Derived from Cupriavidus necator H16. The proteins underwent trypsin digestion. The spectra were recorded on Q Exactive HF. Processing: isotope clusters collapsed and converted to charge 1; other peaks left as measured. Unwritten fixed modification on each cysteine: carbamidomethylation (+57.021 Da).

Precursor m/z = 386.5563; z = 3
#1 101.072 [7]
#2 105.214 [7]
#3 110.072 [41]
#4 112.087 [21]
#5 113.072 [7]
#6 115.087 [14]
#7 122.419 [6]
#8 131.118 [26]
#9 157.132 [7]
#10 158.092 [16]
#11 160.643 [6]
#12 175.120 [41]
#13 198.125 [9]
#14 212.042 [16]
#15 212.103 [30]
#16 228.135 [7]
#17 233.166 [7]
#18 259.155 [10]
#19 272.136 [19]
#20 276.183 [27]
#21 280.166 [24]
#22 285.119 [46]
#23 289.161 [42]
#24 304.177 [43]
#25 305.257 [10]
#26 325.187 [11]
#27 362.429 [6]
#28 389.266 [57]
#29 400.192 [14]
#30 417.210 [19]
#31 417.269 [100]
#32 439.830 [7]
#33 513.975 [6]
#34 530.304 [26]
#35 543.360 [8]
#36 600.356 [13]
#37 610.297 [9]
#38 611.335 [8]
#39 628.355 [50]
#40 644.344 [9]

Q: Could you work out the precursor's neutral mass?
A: 1156.647 Da = 3 × (m/z − 1.00728).

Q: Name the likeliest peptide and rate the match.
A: RFLPNLQNR [99%]

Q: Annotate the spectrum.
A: imm(Q) (101.072); imm(R-NH3) (112.087); y1-NH3 (158.092); y1 (175.120); int. PN (212.103); int. NL (228.135); y2-NH3 (272.136); a2 (276.183); y2 (289.161); b2 (304.177); int. LPN (325.187); a3 (389.266); y3-NH3 (400.192); y4 (530.304); b5-NH3 (611.335); b5 (628.355); y5 (644.344)

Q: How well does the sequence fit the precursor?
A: theoretical_mz=386.5561; error=+0.5 ppm.